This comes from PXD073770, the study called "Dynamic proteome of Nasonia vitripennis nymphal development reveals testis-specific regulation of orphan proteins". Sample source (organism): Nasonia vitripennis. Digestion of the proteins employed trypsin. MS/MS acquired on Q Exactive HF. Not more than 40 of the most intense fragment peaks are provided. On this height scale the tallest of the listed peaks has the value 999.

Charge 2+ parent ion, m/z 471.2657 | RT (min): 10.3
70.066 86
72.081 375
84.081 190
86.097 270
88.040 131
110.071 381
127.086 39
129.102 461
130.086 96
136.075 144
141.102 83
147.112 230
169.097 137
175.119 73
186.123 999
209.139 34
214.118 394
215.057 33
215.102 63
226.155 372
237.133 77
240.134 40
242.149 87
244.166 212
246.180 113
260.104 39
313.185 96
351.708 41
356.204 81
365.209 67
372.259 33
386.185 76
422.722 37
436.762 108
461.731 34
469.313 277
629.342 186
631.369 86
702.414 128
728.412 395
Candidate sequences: {"NVVC[+57.0215]PKPK": "very high"}
Mods: carbamidomethylation on C4
Cleavages seen: 6 of 7
Neutral mass: 940.517 Da
Order not fixed by the main ion series: N1-V2
Annotated peaks:
| m/z | ion |
|---|---|
| 147.112 | y1 |
| 244.166 | y2 |
| 372.259 | y3 |
| 469.313 | y4 |
| 629.342 | y5 |
| 728.412 | y6 |
| 214.118 | b2 |
| 313.185 | b3 |
| 129.102 | y1-H2O |
| 130.086 | y1-NH3 |
| 226.155 | y2-H2O |
| 186.123 | a2 |
| 260.104 | internal-VC[+57.0215] |
| 386.185 | internal-C[+57.0215]PK |
| 70.066 | immonium P |
| 72.081 | immonium V |
| 84.081 | immonium K-NH3 |